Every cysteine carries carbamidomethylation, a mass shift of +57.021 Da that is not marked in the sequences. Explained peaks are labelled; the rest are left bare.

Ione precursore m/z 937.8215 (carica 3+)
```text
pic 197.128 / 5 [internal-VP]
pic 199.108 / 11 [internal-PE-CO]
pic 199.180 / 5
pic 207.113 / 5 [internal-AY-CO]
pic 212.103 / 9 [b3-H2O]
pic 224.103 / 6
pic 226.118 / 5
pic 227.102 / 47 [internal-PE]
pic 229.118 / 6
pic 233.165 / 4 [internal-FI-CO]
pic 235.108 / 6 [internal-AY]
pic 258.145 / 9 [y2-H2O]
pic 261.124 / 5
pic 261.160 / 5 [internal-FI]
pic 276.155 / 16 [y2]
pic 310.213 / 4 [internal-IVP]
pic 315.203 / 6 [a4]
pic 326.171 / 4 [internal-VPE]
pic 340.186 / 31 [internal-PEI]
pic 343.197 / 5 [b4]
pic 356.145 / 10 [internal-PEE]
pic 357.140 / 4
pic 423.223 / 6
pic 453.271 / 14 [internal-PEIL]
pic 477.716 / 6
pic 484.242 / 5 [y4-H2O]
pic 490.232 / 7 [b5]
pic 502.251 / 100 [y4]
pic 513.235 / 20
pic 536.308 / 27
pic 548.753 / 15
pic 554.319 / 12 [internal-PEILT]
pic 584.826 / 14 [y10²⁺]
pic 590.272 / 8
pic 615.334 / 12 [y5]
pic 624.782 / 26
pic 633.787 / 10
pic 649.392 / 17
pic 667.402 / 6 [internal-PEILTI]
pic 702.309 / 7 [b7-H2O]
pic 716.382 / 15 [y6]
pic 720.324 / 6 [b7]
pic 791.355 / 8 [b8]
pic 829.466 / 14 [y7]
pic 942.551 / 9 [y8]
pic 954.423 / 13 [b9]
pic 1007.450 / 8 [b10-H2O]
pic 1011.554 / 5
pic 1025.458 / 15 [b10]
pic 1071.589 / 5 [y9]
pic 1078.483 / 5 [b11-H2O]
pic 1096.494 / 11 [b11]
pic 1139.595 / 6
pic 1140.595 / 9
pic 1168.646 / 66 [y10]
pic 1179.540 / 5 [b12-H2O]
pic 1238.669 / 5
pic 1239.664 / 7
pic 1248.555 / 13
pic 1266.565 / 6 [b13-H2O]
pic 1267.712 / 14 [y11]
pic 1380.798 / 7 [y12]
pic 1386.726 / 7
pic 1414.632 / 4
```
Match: ASALM(ox)TEAYAATSFIVPEILTIPEEK (confident, 99%)
Mods: oxidation on M5; Mass error: +4.5 ppm; Explained intensity: 72%; Bond coverage: 17 of 25; Protein match: Oligopeptidase F (Cthe_2452, A3DI75); Neutral mass: 2810.443 Da; Residues whose order the peaks leave open: A1-L4, T6-E7, T12-F14, P23-E24, E25-K26

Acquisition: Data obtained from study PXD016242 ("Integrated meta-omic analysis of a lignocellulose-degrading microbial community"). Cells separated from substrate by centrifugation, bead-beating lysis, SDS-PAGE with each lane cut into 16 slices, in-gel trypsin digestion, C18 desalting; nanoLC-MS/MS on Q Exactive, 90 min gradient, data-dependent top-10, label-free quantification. Experimental condition: organism: SEM1b microbial consortium (Ruminiclostridium thermocellum, Coprothermobacter proteolyticus, Methanothermobacter thermautotrophicus and others); material: cells from culture; medium: spruce cellulose medium; time: 23 h. Enzymatic digestion was performed using trypsin. Spectra from Q Exactive, fragmentation method HCD.